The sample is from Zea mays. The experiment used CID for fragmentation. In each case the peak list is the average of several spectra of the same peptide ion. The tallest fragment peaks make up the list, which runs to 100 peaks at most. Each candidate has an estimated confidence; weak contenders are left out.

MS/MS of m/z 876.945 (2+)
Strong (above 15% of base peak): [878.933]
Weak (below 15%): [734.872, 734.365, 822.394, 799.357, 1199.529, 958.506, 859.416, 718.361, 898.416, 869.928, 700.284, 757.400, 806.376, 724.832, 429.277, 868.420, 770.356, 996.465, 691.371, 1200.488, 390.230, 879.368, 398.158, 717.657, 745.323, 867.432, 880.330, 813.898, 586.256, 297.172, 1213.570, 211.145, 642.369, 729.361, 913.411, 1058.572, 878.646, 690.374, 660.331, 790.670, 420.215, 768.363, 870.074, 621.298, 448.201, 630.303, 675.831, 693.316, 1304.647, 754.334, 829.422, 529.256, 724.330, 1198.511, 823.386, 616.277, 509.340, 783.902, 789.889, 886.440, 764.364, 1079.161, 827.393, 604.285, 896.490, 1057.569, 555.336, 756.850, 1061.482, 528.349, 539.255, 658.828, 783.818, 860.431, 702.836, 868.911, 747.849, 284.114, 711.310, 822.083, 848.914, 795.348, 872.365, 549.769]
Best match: KLDVVSN(deam)EVFSNC(cam)LK (prob. 90%)
PTMs: deamidation on N7 and carbamidomethylation on C13
Calculated mass: 1751.8764 Da
Backbone bonds with an ion: 7 of 14
Peak assignments:
ion	m/z
y3	420.22
b5	555.34
y5-NH3	604.29
y5	621.30
b6	642.37
b12-NH3^2+	658.83
y13-NH3^2+	747.85
b7	757.40
y6	768.36
b14-NH3^2+	795.35
y7	867.43
p-NH3^2+	868.42
p-NH3^2+ isotope	868.91
b8	886.44
y8	996.47
y10	1198.51